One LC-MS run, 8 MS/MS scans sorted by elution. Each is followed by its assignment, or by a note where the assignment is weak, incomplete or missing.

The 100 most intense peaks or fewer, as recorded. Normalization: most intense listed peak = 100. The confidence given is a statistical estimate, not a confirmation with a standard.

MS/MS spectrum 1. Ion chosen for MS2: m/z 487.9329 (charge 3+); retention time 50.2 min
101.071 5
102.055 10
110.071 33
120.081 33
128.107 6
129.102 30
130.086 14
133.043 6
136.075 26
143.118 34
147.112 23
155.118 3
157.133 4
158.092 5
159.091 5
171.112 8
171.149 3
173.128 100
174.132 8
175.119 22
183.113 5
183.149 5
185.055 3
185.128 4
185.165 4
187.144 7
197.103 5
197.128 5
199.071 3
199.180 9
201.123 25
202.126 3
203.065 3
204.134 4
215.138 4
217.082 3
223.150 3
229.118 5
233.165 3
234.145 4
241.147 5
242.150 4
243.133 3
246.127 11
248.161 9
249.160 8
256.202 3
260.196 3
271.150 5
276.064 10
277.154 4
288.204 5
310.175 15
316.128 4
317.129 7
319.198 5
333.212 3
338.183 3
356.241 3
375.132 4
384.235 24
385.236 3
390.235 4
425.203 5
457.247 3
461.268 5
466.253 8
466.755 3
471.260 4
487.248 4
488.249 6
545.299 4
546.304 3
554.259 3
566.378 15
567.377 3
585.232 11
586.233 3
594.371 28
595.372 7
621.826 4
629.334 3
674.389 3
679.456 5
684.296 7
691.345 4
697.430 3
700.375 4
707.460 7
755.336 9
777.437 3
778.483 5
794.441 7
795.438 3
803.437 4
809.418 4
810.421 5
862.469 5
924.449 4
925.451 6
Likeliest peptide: (+57.02)-GRLPLLAVC(+57.02)DYK
ID confidence: likely, 70%
Other possibilities: something unlisted (unlikely, 30%)
Precursor neutral mass: 1460.777 Da
Explained peaks:
m/z 147.112: y1
m/z 310.175: y2
m/z 425.203: y3
m/z 585.232: y4
m/z 684.296: y5
m/z 755.336: y6
m/z 271.150: b2
m/z 384.235: b3
m/z 241.147: b4^2
m/z 594.371: b5
m/z 707.460: b6
m/z 129.102: y1-H2O
m/z 130.086: y1-NH3
m/z 356.241: a3
m/z 566.378: a5
m/z 679.456: a6
m/z 375.132: internal-VC(+57.02)D
m/z 133.043: imm(C(cam))
m/z 136.075: imm(Y)
m/z 385.236: b3 M+1
m/z 567.377: a5 M+1
m/z 586.233: y4 M+1
m/z 595.372: b5 M+1

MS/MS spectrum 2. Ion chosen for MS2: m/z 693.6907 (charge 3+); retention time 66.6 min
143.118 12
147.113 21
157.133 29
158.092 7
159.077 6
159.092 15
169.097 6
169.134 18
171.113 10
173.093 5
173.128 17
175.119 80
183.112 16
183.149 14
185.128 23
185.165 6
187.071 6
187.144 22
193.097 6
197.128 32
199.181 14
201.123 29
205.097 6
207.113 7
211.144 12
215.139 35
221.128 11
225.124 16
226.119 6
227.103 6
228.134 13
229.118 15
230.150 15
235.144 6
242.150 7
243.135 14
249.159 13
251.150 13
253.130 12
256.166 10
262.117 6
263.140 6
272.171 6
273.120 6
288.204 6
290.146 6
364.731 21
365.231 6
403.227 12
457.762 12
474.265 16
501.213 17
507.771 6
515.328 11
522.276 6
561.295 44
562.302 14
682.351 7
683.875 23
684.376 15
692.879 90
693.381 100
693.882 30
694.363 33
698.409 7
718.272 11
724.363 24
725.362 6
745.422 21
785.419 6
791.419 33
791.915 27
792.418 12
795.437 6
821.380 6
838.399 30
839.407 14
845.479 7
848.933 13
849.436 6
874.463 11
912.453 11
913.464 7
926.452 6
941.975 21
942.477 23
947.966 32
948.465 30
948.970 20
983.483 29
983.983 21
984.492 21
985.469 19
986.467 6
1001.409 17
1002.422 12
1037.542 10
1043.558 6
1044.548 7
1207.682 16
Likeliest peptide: TKVVYLASETFNYSAIDR selected as M+2
ID confidence: confident, 99%
Other possibilities: none
Modified residues: none | Precursor neutral mass: 2078.050 Da (M+2 peak)
Explained peaks:
m/z 175.119: y1
m/z 290.146: y2
m/z 403.227: y3
m/z 474.265: y4
m/z 561.295: y5
m/z 724.363: y6
m/z 838.399: y7
m/z 985.469: y8
m/z 230.150: b2
m/z 158.092: y1-NH3
m/z 273.120: y2-NH3
m/z 229.118: y4-NH3^2
m/z 821.380: y7-NH3
m/z 845.479: b8-NH3
m/z 562.302: y5 M+1
m/z 725.362: y6 M+1
m/z 839.407: y7 M+1
m/z 986.467: y8 M+1

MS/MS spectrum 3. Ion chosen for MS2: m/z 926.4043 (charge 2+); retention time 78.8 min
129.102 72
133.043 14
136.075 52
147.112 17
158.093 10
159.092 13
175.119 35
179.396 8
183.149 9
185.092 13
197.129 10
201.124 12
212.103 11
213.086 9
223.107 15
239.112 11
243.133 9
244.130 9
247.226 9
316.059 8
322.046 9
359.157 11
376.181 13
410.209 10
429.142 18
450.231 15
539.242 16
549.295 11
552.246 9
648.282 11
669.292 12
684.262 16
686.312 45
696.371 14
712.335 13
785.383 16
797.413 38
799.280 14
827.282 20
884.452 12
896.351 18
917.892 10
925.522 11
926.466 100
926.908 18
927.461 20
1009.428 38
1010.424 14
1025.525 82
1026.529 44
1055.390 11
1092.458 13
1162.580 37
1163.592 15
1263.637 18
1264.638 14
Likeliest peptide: C(+39.99)GDLC(+57.02)THVETFVSSTR
ID confidence: likely, 70%
Other possibilities: something unlisted (unlikely, 30%)
Precursor neutral mass: 1850.794 Da
Explained peaks:
m/z 175.119: y1
m/z 450.231: y4
m/z 549.295: y5
m/z 696.371: y6
m/z 797.413: y7
m/z 1025.525: y9
m/z 1162.580: y10
m/z 1263.637: y11
m/z 712.335: y12^2
m/z 316.059: b3
m/z 429.142: b4
m/z 827.282: b7
m/z 1055.390: b9
m/z 158.093: y1-NH3
m/z 799.280: a7
m/z 917.892: parent-NH3^2
m/z 133.043: imm(C(cam))
m/z 1026.529: y9 M+1
m/z 1163.592: y10 M+1
m/z 1264.638: y11 M+1

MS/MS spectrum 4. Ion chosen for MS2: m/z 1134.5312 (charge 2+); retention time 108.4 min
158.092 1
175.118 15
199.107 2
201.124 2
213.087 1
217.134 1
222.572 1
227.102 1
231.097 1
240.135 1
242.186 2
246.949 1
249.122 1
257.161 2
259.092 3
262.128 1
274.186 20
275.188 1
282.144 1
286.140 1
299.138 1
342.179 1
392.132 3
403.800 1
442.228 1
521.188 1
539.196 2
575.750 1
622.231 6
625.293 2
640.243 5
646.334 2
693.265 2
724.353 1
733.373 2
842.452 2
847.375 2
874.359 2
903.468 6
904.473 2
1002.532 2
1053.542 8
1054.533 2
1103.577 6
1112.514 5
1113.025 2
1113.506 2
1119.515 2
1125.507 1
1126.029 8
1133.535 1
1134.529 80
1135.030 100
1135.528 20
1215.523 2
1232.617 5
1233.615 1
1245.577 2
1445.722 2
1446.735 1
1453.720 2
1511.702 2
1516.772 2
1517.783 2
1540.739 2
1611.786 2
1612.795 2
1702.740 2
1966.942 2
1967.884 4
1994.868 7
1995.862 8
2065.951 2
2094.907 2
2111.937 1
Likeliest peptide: no peptide assigned
Precursor neutral mass: 2267.048 Da

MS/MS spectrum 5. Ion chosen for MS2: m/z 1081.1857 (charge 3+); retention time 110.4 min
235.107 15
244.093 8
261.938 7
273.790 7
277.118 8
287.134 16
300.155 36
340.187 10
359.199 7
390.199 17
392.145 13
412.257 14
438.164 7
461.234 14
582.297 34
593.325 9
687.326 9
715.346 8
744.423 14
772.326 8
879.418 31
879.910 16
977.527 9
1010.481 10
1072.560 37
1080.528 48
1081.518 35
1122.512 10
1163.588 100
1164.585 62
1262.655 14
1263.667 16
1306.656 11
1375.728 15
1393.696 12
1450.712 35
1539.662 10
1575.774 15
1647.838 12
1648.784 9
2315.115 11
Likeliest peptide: AIDFEYYGYLDEDDGVIVPLEQEYEKK selected as M+1
ID confidence: possible, 60%
Other possibilities: something unlisted (possible, 40%)
Precursor neutral mass: 3240.535 Da (M+1 peak)
Explained peaks:
m/z 1163.588: y9
m/z 582.297: y9^2
m/z 1262.655: y10
m/z 1375.728: y11
m/z 300.155: b3
m/z 340.187: internal-PLE
m/z 392.145: internal-DFE
m/z 1164.585: y9 M+1
m/z 1263.667: y10 M+1

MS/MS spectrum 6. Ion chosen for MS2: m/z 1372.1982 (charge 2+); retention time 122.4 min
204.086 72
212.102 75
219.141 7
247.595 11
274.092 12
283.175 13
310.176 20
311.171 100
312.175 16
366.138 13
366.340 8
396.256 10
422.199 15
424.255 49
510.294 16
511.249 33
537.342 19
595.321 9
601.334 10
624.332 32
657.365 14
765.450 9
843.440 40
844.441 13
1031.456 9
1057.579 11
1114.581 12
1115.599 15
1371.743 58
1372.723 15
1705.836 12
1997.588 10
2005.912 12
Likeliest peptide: AEPNVLLLDAGDQYQGTIWFTVYK selected as M+2
ID confidence: probable, 90%
Other possibilities: none
Modified residues: none | Precursor neutral mass: 2742.382 Da (M+2 peak)
Explained peaks:
m/z 310.176: y2
m/z 510.294: y4
m/z 657.365: y5
m/z 843.440: y6
m/z 1057.579: y8
m/z 1114.581: y9
m/z 1705.836: y14
m/z 511.249: b5
m/z 624.332: b6
m/z 311.171: internal-PNV
m/z 424.255: internal-PNVL
m/z 537.342: internal-PNVLL
m/z 312.175: internal-PNV M+1
m/z 844.441: y6 M+1

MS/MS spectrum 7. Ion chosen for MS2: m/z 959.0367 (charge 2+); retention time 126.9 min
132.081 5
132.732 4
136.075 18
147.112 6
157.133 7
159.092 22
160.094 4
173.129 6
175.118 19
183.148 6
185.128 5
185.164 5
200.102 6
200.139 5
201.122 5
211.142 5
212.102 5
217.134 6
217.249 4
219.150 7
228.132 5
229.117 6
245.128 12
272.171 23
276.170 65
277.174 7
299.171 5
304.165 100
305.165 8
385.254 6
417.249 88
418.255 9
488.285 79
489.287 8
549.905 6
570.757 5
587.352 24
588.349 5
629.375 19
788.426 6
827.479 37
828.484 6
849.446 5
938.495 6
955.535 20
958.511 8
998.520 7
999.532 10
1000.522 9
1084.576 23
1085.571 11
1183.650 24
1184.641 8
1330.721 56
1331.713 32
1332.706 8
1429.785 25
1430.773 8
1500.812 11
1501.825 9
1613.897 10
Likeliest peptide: (+57.02)-VFLAVFVEQPTPFLPR
ID confidence: likely, 70%
Other possibilities: something unlisted (unlikely, 30%)
Precursor neutral mass: 1916.059 Da
Explained peaks:
m/z 175.118: y1
m/z 272.171: y2
m/z 385.254: y3
m/z 629.375: y5
m/z 827.479: y7
m/z 955.535: y8
m/z 1084.576: y9
m/z 1183.650: y10
m/z 1330.721: y11
m/z 1429.785: y12
m/z 1500.812: y13
m/z 1613.897: y14
m/z 304.165: b2
m/z 417.249: b3
m/z 488.285: b4
m/z 587.352: b5
m/z 938.495: y8-NH3
m/z 276.170: a2
m/z 157.133: internal-LA-CO
m/z 183.148: internal-LP-CO
m/z 185.128: internal-LA
m/z 201.122: internal-VE-CO
m/z 211.142: internal-LP
m/z 217.134: internal-PF-CO
m/z 229.117: internal-VE
m/z 245.128: internal-PF
m/z 277.174: a2 M+1
m/z 305.165: b2 M+1
m/z 418.255: b3 M+1
m/z 489.287: b4 M+1
m/z 588.349: b5 M+1
m/z 828.484: y7 M+1
m/z 1085.571: y9 M+1
m/z 1331.713: y11 M+1
m/z 1332.706: y11 M+2
m/z 1501.825: y13 M+1

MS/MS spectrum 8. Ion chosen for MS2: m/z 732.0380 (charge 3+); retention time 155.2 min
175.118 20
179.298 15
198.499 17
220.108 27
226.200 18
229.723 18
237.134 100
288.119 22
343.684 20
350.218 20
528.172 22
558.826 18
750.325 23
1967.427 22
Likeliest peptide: VHILDTESFETTFGPKSQR selected as M+2
ID confidence: possible, 60%
Other possibilities: something unlisted (possible, 40%)
Precursor neutral mass: 2193.092 Da (M+2 peak)
Explained peaks:
m/z 175.118: y1
m/z 237.134: b2
m/z 350.218: b3

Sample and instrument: The sample was taken from Homo sapiens. Digest: trypsin. MS2 spectra: HCD, acquired on Q Exactive.